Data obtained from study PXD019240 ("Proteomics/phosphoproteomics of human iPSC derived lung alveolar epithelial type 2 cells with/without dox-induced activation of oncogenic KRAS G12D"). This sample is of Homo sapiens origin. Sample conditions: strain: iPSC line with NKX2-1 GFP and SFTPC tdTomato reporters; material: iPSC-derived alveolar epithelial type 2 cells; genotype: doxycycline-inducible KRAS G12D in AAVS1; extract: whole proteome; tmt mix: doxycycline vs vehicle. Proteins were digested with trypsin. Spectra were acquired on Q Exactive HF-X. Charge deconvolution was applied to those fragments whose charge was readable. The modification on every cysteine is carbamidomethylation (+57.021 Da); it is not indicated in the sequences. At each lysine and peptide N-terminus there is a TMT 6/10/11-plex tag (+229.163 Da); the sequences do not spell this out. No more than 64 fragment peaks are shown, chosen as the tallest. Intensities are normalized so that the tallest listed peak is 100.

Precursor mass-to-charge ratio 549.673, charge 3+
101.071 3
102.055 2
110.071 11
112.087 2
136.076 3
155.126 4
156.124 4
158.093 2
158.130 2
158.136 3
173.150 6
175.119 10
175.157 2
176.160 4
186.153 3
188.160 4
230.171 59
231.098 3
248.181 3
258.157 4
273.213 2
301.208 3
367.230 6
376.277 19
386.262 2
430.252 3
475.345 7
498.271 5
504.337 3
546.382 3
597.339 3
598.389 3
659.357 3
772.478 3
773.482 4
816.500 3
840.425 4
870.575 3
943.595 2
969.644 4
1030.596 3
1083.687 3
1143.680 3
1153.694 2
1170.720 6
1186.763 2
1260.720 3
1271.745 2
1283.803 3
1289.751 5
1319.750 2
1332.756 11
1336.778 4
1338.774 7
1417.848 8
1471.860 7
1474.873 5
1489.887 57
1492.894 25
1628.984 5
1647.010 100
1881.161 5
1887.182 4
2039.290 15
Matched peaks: 376.277 (y1 +K), 504.337 (y2 +Q), 301.208 (b1 +A), 430.252 (b2 +E), 1030.596 (b5 +NKE), 1143.680 (b6 +I), 1271.745 (b7 +Q), 273.213 (a1), 1647.010 (precursor), 101.071 (imm(Q)), 102.055 (imm(E)), 230.171 (whole tag)
Call: AENKEIQK - 0.70
Precursor neutral mass: 1645.997 Da